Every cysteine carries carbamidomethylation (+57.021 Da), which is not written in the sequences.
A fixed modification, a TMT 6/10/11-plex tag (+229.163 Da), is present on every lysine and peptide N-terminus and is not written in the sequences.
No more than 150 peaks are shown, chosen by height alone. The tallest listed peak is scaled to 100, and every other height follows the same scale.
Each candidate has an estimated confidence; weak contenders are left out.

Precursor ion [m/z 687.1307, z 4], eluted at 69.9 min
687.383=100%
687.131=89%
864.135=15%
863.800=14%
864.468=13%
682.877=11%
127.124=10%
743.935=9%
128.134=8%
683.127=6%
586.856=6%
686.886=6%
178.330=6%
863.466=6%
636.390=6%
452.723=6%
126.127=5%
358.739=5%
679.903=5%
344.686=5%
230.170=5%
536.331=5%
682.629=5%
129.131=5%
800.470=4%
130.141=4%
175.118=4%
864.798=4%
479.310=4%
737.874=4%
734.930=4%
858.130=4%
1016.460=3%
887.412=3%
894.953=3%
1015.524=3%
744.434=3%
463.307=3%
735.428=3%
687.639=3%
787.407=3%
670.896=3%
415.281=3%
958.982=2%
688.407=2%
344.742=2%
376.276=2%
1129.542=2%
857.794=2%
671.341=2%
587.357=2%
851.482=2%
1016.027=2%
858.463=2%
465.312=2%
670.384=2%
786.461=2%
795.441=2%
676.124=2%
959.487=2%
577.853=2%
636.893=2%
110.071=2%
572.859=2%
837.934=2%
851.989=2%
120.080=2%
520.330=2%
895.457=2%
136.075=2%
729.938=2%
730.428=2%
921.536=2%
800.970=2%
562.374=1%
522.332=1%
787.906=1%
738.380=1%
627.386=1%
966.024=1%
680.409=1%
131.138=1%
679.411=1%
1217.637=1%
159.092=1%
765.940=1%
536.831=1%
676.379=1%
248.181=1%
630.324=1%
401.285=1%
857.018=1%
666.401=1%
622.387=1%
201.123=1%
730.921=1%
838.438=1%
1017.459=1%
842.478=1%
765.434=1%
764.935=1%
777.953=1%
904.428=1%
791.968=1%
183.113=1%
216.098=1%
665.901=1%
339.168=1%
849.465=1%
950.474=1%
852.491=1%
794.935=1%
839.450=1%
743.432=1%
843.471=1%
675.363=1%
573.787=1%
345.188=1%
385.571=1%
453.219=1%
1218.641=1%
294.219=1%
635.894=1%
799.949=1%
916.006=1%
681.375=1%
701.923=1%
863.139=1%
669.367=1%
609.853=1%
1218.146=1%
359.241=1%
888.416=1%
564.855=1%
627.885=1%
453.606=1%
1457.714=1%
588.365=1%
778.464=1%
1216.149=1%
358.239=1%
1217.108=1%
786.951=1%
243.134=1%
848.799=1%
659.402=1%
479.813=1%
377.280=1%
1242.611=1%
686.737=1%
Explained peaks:
mz,ion
175.118,y1 +R
344.686,y5++
452.723,y7++ +SE
573.787,y9++ +LE
630.324,y10++ +L
737.874,y12++ +SQ
787.407,y13++ +V
837.934,y14++ +T
894.953,y15++ +N
958.982,y16++ +Q
1015.524,y17++ +L
294.219,b1++ +K
358.739,b2++ +E
415.281,b3++ +L
479.310,b4++ +Q
536.331,b5++ +N
586.856,b6++ +T
636.390,b7++ +V
679.903,b8++ +S
743.935,b9++ +Q
800.470,b10++ +L
857.018,b11++ +L
921.536,b12++ +E
671.341,y5-NH3
887.412,y7-NH3
1016.460,y8-NH3
1129.542,y9-NH3
1457.714,y12-NH3
950.474,y16-NH3++
577.853,b6-H2O++
627.386,b7-H2O++
670.896,b8-H2O++
734.930,b9-H2O++
791.968,b10-NH3++
682.629,precursor-H2O++++
682.877,precursor-NH3++++
687.131,precursor++++
183.113,int(TV-H2O)
201.123,int(TV)
216.098,int(NT)
243.134,int(EL)
159.092,Imm-W
230.170,cleaved tag
126.127,tag reporter
127.124,tag reporter
128.134,tag reporter
129.131,tag reporter
130.141,tag reporter
131.138,tag reporter
345.188,y5++ isotope
359.241,b2++ isotope
479.813,b4++ isotope
536.831,b5++ isotope
587.357,b6++ isotope
627.885,b7-H2O++ isotope
636.893,b7++ isotope
680.409,b8++ isotope
683.127,precursor-NH3++++ isotope
687.383,precursor++++ isotope
687.639,precursor++++ 2nd isotope
735.428,b9-H2O++ isotope
738.380,y12++ isotope
744.434,b9++ isotope
787.906,y13++ isotope
800.970,b10++ isotope
838.438,y14++ isotope
888.416,y7-NH3 isotope
895.457,y15++ isotope
959.487,y16++ isotope
1016.027,y17++ isotope
1017.459,y8-NH3 isotope
Interpretation: KELQNTVSQLLESEGWNRR
Probability: 99%
Formula: C113[13C]8H199N33[15N]2O37
Mass error: -1.4 ppm
Intensity explained: 72%
Bond coverage: 14 of 18
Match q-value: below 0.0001
Precursor neutral mass: 2744.494 Da

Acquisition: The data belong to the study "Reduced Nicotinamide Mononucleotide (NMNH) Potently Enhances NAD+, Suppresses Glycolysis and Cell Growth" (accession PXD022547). Sample origin: Homo sapiens. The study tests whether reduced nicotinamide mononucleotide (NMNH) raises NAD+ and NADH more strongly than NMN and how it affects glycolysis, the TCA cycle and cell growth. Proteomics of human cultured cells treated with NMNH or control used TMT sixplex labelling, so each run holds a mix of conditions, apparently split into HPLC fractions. Recorded for this sample: material: cultured cells. Enzyme: trypsin. Run on Orbitrap Fusion Lumos, fragmented with HCD.